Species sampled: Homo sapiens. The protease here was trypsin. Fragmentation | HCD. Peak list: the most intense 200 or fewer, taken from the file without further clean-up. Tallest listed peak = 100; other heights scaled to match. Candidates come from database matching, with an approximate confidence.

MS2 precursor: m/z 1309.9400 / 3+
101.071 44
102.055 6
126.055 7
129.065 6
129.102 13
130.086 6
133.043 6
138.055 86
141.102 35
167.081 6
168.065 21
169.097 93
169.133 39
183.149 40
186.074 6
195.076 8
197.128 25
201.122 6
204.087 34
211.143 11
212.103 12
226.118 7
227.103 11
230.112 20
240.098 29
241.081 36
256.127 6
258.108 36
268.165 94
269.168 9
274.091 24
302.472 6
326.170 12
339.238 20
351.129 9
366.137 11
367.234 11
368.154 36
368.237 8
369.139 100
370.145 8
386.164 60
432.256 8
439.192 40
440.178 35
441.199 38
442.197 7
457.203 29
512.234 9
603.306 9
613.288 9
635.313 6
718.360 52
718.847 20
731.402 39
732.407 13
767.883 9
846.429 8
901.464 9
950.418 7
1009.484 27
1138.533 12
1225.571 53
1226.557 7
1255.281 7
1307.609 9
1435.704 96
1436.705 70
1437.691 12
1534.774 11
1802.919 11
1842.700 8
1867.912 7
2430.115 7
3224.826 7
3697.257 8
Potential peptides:
#1 QEQAPVEDAGPTGANEDDSDVPAVVPLSEYDAVEREK at M+1 (probable)
#2 QEQAPVEDAGPTGAN(deam)EDDSDVPAVVPLSEYDAVEREK (outside chance)
Modifications: none
Calculated monoisotopic mass: 3925.7977 Da
Matched intensity: 78%
Source protein: A-kinase anchor protein 12 (AKAP12, Q02952)
Taxon: Homo sapiens
Matched peaks (top candidate): y3 432.26 | y6 731.40 | y7 846.43 | y8 1009.48 | y9 1138.53 | y10 1225.57 | y10++ 613.29 | y12 1435.70 | y12++ 718.36 | y13 1534.77 | y13++ 767.88 | y16++ 901.46 | b2 258.11 | b3 386.16 | b4 457.20 | y1-H2O 129.10 | y1-NH3 130.09 | b2-H2O 240.10 | b2-NH3 241.08 | b3-H2O 368.15 | b3-NH3 369.14 | b4-H2O 439.19 | b4-NH3 440.18 | b6-H2O 635.31 | b9-H2O 950.42 | a1 101.07 | a2 230.11 | int AG 129.07 | int AP-CO 141.10 | int AP 169.10 | int PV-CO 169.13 | int PL-CO 183.15 | int PV 197.13 | int LS 201.12 | int PL 211.14 | int AGP 226.12 | int GPT 256.13 | int APV 268.17 | int PVE 326.17 | int VPAV 367.23 | int PVED 441.20 | int PVEDA 512.23 | imm. E 102.06 | int APV isotope 269.17 | b3-NH3 isotope 370.15 | y6 isotope 732.41 | y12 isotope 1436.71